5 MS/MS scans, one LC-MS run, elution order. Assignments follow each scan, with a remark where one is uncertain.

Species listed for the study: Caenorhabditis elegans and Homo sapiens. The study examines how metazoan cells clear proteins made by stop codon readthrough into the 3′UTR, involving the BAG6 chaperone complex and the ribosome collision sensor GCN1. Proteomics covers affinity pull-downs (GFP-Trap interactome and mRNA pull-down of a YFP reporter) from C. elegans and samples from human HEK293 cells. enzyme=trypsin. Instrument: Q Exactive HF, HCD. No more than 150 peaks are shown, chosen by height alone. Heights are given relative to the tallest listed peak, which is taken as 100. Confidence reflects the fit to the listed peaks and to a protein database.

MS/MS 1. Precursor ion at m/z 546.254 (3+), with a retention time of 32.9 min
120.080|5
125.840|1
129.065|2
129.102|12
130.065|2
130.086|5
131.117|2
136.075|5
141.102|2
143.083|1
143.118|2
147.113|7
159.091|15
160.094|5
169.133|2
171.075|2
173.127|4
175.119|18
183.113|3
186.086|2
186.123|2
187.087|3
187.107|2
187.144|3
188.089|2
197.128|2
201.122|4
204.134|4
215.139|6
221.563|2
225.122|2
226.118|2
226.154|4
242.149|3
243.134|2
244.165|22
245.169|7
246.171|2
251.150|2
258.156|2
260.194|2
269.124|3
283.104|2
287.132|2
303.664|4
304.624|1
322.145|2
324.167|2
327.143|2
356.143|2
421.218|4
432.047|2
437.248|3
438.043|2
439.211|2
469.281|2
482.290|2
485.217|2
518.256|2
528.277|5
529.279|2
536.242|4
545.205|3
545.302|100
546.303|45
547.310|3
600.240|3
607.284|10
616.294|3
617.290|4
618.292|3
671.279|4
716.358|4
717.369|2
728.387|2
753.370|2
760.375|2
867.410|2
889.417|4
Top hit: K(cm)HIMGQNVADYM(ox)R
P(correct): 0.65
Fragment annotation:
mz,ion
136.075,imm(Y)
175.119,y1
258.156,y2-CH4SO
324.167,b2
327.143,y5-H2O²⁺
421.218,y3-CH4SO
437.248,b3
485.217,y3
536.242,y4-CH4SO
600.240,y4
607.284,y5-CH4SO
671.279,y5
753.370,b6
867.410,b7

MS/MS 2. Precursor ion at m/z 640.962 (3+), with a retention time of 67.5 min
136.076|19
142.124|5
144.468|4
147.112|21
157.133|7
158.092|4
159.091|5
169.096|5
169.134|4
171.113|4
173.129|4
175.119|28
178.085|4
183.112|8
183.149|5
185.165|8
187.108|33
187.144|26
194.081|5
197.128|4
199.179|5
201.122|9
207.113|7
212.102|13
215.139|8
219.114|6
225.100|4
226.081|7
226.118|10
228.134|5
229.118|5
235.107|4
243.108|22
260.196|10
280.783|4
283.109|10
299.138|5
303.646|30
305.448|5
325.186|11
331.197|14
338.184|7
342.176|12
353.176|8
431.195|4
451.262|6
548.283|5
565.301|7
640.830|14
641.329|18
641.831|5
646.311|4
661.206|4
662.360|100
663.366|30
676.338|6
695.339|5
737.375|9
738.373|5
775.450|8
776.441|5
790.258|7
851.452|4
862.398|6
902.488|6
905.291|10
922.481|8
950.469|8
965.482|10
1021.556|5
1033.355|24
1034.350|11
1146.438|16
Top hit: SGM(ox)SH(ox)EEDQLIPNLYR
P(correct): 0.70
Fragment annotation:
mz,ion
136.076,imm(Y)
158.092,y1-NH3
175.119,y1
325.186,internal-IPN
338.184,y2
451.262,y3
548.283,y4-NH3
565.301,y4
662.360,y5
663.366,y5+i
775.450,y6
790.258,b7
905.291,b8
1033.355,b9
1034.350,b9+i
1146.438,b10

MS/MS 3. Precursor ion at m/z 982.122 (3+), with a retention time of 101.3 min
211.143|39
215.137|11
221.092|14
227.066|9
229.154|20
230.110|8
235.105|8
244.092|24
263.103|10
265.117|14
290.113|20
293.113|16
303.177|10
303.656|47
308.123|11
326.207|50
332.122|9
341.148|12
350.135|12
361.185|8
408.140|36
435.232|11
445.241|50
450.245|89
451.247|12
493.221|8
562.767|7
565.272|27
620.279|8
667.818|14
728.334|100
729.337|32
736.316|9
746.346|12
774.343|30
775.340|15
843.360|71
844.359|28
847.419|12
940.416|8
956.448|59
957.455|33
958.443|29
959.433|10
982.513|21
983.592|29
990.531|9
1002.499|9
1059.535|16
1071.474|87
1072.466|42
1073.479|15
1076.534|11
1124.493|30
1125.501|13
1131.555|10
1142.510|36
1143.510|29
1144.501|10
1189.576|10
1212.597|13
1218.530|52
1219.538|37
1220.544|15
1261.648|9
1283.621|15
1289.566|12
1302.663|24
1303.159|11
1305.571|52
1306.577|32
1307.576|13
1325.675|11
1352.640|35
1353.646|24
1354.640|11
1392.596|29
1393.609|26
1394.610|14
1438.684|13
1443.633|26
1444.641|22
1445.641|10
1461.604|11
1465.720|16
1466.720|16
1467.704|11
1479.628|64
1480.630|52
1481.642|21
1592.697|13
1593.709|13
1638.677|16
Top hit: YGSVTEHPSPSPLLSSSFDLDYDFQR
P(correct): 0.99
Calculated monoisotopic mass: 2943.3563 Da; Explained intensity: 65%; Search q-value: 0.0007
Fragment annotation:
mz,ion
211.143,internal-PL
221.092,b2
235.105,internal-SF
263.103,internal-FD
290.113,b3-H2O
303.177,y2
308.123,b3
332.122,internal-SFD-H2O
350.135,internal-SFD
450.245,y3
451.247,y3+i
565.272,y4
620.279,b12²⁺
667.818,b13-H2O²⁺
728.334,y5
729.337,y5+i
746.346,a7
774.343,b7
775.340,b7+i
843.360,y6
844.359,y6+i
940.416,b9-H2O
956.448,y7
957.455,y7+i
1071.474,y8
1124.493,b11-H2O
1125.501,b11-H2O+i
1142.510,b11
1143.510,b11+i
1218.530,y9
1219.538,y9+i
1220.544,y9+2i
1305.571,y10
1306.577,y10+i
1307.576,y10+2i
1352.640,b13
1353.646,b13+i
1354.640,b13+2i
1392.596,y11
1393.609,y11+i
1394.610,y11+2i
1461.604,y12-H2O
1465.720,b14
1466.720,b14+i
1479.628,y12
1480.630,y12+i
1481.642,y12+2i
1592.697,y13
1593.709,y13+i

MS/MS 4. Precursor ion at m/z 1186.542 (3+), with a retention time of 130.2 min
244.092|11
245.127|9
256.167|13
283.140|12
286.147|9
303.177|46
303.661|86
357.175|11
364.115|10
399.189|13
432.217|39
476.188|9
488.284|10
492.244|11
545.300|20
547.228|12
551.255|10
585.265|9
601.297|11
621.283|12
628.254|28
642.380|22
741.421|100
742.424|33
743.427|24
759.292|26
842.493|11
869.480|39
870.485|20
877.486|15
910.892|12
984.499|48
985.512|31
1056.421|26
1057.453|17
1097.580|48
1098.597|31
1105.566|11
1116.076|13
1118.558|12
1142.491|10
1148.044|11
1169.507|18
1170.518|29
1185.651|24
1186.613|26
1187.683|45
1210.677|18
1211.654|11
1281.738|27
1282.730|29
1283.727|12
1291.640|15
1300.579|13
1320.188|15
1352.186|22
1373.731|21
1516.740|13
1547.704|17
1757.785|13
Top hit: MPGQTEDPAELMLEN(deam)YDTM(ox)YLLDQPVLEQR picked at isotope +1
P(correct): 0.65
Alternative assignments: MPGQTEDPAELMLENYDTM(ox)YLLDQPVLEQR picked at isotope +2 [0.15]
Fragment annotation for the first candidate:
mz,ion
244.092,internal-DQ
283.140,internal-PGQ
286.147,y2-NH3
303.177,y2
357.175,internal-LDQ
364.115,internal-DTM(ox)
432.217,y3
545.300,y4
628.254,internal-PGQTED
741.421,y6
742.424,y6+i
743.427,y6+2i
759.292,b7
869.480,y7
870.485,y7+i
984.499,y8
1056.421,b10
1097.580,y9
1169.507,b11
1170.518,b11+i
1210.677,y10
1373.731,y11

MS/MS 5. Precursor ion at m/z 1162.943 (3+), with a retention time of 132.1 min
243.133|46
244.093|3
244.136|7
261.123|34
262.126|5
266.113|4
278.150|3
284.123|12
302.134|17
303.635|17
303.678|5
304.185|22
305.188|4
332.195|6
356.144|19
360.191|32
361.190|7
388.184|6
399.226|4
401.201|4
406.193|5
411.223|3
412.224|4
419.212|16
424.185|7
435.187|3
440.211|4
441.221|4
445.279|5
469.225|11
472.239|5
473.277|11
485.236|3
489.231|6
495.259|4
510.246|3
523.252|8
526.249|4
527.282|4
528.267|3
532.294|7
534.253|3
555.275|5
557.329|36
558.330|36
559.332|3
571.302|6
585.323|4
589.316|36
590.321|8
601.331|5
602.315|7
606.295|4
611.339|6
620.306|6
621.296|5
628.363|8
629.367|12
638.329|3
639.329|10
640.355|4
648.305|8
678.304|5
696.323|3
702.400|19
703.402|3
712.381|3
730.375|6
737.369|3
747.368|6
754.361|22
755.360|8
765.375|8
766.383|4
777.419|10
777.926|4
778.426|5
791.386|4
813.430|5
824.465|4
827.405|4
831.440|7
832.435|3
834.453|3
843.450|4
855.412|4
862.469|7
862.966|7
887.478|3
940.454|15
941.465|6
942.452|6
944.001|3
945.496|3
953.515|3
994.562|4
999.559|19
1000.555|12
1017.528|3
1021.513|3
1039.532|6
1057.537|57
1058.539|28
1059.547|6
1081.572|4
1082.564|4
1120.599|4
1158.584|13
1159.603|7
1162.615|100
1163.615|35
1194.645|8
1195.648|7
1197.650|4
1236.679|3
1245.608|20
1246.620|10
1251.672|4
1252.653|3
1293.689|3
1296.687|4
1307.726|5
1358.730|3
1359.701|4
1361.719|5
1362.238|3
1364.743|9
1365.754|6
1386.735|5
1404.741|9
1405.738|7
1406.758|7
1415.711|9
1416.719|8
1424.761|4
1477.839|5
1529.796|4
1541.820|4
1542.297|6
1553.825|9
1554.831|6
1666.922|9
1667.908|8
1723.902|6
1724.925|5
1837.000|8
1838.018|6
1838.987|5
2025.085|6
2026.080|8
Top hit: EIYPYVIQELRPTLNELGISTPEELGLDK(cm)V
P(correct): 0.40
Fragment annotation:
mz,ion
243.133,b2
244.136,b2+i
304.185,y2
305.188,y2+i
356.144,internal-PEE
360.191,internal-PYV
388.184,b3-H2O
401.201,y3-H2O
406.193,b3
419.212,y3
424.185,internal-YPY
469.225,internal-PEEL
472.239,internal-GLDK(cm)
485.236,b4-H2O
523.252,internal-YPYV
526.249,internal-PEELG
532.294,y4
555.275,internal-PTLNE
571.302,y5-H2O
589.316,y5
590.321,y5+i
601.331,internal-PYVIQ
639.329,internal-PEELGL
648.305,b5-H2O
702.400,y6
703.402,y6+i
730.375,internal-PYVIQE
747.368,b6-H2O
765.375,b6
766.383,b6+i
813.430,y7-H2O
831.440,y7
1039.532,y9-H2O
1057.537,y9
1058.539,y9+i
1059.547,y9+2i
1158.584,y10
1245.608,y11
1246.620,y11+i
1361.719,y24²⁺
1386.735,b11-H2O
1404.741,b11
1405.738,b11+i
1415.711,y13
1416.719,y13+i